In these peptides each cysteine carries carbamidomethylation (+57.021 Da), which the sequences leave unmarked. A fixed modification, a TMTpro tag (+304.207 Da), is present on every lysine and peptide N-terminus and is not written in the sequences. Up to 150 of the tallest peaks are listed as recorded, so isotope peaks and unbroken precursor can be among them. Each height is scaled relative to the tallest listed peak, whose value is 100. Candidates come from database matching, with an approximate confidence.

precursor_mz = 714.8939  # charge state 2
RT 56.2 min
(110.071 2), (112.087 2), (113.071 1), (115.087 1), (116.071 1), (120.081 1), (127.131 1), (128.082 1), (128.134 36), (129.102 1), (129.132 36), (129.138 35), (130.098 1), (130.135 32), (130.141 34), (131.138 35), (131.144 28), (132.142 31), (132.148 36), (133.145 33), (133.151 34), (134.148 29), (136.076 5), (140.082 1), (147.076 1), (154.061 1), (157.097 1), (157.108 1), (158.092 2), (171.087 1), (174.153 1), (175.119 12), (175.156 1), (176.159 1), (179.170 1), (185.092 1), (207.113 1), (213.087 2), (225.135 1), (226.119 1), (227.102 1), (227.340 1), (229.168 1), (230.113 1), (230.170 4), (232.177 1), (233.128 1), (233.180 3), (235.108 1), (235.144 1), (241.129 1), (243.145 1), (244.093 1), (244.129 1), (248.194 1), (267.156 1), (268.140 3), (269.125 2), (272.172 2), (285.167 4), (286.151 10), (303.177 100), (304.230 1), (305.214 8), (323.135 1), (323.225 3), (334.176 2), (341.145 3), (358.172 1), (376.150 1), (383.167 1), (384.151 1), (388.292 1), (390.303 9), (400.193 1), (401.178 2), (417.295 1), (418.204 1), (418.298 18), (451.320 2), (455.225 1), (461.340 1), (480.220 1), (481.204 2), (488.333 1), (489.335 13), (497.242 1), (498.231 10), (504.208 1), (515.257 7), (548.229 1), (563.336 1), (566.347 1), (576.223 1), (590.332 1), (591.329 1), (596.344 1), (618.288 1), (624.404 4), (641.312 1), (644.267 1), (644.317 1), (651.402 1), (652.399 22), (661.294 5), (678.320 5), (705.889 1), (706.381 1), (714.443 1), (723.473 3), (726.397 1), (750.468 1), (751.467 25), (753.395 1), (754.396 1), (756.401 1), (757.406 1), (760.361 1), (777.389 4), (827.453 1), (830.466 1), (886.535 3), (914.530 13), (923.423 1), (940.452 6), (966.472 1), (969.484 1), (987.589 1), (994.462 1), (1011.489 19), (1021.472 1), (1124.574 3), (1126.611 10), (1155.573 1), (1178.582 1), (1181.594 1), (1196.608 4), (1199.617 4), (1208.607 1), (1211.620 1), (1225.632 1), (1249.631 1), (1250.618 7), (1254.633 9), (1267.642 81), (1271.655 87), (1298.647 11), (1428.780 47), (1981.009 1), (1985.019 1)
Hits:
#1 IAYVYPDQR (confidence 99%)
Bonds covered: 8 of 8 | Stretches of unproven order: none
Peak assignments:
- 175.119: y(1)
- 303.177: y(2)
- 418.204: y(3)
- 515.257: y(4)
- 678.320: y(5)
- 777.389: y(6)
- 940.452: y(7)
- 1011.489: y(8)
- 418.298: b(1)
- 489.335: b(2)
- 652.399: b(3)
- 751.467: b(4)
- 914.530: b(5)
- 1126.611: b(7)
- 157.108: y(1)-H2O
- 158.092: y(1)-NH3
- 285.167: y(2)-H2O
- 286.151: y(2)-NH3
- 400.193: y(3)-H2O
- 401.178: y(3)-NH3
- 497.242: y(4)-H2O
- 498.231: y(4)-NH3
- 661.294: y(5)-NH3
- 760.361: y(6)-NH3
- 923.423: y(7)-NH3
- 994.462: y(8)-NH3
- 390.303: a(1)
- 461.340: a(2)
- 624.404: a(3)
- 723.473: a(4)
- 886.535: a(5)
- 705.889: precursor-H2O(2+)
- 706.381: precursor-NH3(2+)
- 1428.780: precursor
- 185.092: int(PD-CO)
- 207.113: int(AY-CO)
- 213.087: int(PD)
- 235.108: int(AY)
- 244.093: int(DQ)
- 334.176: int(AYV)
- 341.145: int(PDQ)
- 376.150: int(YPD)
- 504.208: int(YPDQ)
- 112.087: R-NH3 immonium
- 136.076: Y immonium
- 305.214: whole tag
- 127.131: reporter
- 128.134: reporter
- 129.132: reporter
- 129.138: reporter
- 130.135: reporter
- 130.141: reporter
- 131.138: reporter
- 131.144: reporter
- 132.142: reporter
- 132.148: reporter
- 133.145: reporter
- 133.151: reporter
- 134.148: reporter

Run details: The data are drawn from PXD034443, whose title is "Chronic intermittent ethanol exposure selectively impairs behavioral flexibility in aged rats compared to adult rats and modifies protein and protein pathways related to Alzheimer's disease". The sample originates from Rattus norvegicus. Experimental condition: material: hippocampus; time: aged (70 weeks old at start); tmt mix: ethanol gavage and water gavage rats; fraction: 6. For digestion, trypsin was used. Mass spectrometer: Q Exactive HF.